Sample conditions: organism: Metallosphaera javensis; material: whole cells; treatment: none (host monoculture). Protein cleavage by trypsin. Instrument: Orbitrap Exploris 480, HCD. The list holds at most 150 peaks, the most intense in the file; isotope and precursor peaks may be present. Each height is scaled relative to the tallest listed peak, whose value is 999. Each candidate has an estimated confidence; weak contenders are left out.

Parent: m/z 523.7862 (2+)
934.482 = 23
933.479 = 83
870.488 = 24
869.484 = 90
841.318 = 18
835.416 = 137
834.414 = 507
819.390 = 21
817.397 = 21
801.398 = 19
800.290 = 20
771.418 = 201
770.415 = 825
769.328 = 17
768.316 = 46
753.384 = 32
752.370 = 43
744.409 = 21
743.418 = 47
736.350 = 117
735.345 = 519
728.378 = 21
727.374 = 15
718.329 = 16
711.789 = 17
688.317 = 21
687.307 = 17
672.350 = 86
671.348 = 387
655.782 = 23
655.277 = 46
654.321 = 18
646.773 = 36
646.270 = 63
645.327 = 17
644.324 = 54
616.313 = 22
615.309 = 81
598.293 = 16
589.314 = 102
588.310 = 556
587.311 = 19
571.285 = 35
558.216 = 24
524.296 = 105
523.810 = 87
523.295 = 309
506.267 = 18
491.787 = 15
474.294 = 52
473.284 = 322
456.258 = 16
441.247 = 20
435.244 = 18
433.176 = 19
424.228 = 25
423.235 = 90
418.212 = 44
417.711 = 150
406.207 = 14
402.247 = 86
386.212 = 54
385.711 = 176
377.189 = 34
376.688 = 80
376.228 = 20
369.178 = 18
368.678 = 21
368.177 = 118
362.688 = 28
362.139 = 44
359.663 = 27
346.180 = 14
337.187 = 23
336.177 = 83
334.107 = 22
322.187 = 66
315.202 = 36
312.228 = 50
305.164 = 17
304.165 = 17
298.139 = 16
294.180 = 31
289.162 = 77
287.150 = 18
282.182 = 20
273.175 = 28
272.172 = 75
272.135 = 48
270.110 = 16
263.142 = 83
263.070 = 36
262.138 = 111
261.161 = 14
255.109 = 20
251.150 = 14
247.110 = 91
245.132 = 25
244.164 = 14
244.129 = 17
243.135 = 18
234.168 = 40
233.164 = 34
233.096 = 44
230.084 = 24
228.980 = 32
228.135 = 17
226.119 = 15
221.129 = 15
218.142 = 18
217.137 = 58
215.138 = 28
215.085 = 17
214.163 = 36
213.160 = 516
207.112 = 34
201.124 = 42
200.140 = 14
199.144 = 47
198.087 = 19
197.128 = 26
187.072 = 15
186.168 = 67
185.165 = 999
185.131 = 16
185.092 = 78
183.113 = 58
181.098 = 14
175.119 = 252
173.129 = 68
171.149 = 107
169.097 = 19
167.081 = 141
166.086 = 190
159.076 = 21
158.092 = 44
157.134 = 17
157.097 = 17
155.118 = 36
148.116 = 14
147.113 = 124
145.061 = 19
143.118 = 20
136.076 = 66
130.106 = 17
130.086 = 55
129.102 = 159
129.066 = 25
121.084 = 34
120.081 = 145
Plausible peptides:
1. LVVM(ox)DAINR (very strong)
PTMs: oxidation on M4
Elemental formula: C44H79N13O14S
Error: -1.1 ppm
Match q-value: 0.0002
Order not shown by the fragments: none
Ions assigned:
157.134 int AI-CO
158.092 y1-NH3
159.076 int DA-CO
171.149 int VV-CO
175.119 y1
185.131 int AI
185.165 a2
186.168 a2 iso1
187.072 int DA
199.144 int VV
200.140 int IN-CO
213.160 b2
214.163 b2 iso1
228.135 int IN
247.110 int VM(ox)
263.070 int M(ox)D
272.135 y2-NH3
289.162 y2
312.228 b3
334.107 int M(ox)DA
336.177 y6-CH4SO++
346.180 int VVM(ox)
359.663 y6-NH3++
362.139 int VM(ox)D
368.177 y6++
368.678 y6++ iso1
369.178 y6++ iso2
385.711 y7-CH4SO++
386.212 y7-CH4SO++ iso1
402.247 y3
417.711 y7++
418.212 y7++ iso1
433.176 int VM(ox)DA
456.258 y4-NH3
473.284 y4
491.787 precursor-CH4SO++
571.285 y5-NH3
588.310 y5
589.314 y5 iso1
671.348 y6-CH4SO
672.350 y6-CH4SO iso1
735.345 y6
736.350 y6 iso1
770.415 y7-CH4SO
771.418 y7-CH4SO iso1
834.414 y7
835.416 y7 iso1
869.484 y8-CH4SO
870.488 y8-CH4SO iso1
933.479 y8
934.482 y8 iso1